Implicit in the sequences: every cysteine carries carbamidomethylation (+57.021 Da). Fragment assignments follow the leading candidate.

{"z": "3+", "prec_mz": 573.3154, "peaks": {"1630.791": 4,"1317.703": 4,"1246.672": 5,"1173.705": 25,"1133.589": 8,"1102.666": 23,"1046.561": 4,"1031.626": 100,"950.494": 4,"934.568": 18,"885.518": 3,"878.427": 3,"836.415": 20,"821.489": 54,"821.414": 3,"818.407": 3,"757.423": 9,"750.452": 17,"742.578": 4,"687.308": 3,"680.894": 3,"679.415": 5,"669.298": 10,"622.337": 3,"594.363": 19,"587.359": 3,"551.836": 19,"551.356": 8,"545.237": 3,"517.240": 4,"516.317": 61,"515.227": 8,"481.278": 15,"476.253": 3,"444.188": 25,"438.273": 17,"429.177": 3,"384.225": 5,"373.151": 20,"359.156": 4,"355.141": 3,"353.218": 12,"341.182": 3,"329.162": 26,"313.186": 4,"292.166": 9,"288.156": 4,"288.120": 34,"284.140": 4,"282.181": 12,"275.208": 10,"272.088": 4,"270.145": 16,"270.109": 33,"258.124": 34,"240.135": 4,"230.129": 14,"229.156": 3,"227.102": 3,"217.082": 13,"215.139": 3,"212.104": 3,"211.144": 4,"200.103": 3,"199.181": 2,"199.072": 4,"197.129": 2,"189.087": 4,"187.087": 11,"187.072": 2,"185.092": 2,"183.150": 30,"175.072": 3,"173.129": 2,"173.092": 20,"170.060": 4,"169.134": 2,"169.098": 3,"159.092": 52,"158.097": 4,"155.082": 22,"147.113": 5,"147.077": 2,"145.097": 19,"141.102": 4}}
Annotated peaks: 141.102 is AP-CO internal | 145.097 is a2 | 147.113 is y1 | 155.082 is b2-H2O | 159.092 is imm W | 169.098 is AP internal | 173.092 is b2 | 183.150 is PI-CO internal | 187.072 is DA internal | 189.087 is TD-CO internal | 199.072 is TD-H2O internal | 200.103 is AQ internal | 211.144 is PI internal | 217.082 is TD internal | 230.129 is AW-CO internal | 240.135 is AAP internal | 258.124 is AW internal | 270.109 is b3-H2O | 275.208 is y2 | 282.181 is API internal | 288.120 is b3 | 292.166 is YK internal | 313.186 is AQI internal | 329.162 is AWA internal | 353.218 is AAPI internal | 359.156 is b4 | 373.151 is DAW internal | 384.225 is IAAQ internal | 438.273 is y3 | 444.188 is DAWA internal | 476.253 is AQIY internal | 481.278 is PIAAQ internal | 516.317 is y9 2+ | 517.240 is a5 | 545.237 is b5 | 551.356 is y4 | 551.836 is y10 2+ | 587.359 is y11 2+ | 594.363 is PIAAQI internal | 669.298 is b7-H2O | 679.415 is y5 | 687.308 is b7 | 750.452 is y6 | 821.489 is y7 | 934.568 is y8 | 1031.626 is y9 | 1102.666 is y10 | 1173.705 is y11
Peptide call: ATDAWAAPIAAQIYKK, almost certain, 99%
Explained intensity: 83%; From protein: Interleukin-1 receptor-associated kinase 1 (Irak1, Q62406); Observed mass: 1716.924 Da; Order taken from the database: A1-T2

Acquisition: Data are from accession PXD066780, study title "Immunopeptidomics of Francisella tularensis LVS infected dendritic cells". Note that the peptides were measured with no protease digestion. Measurements were performed with Q Exactive as the instrument.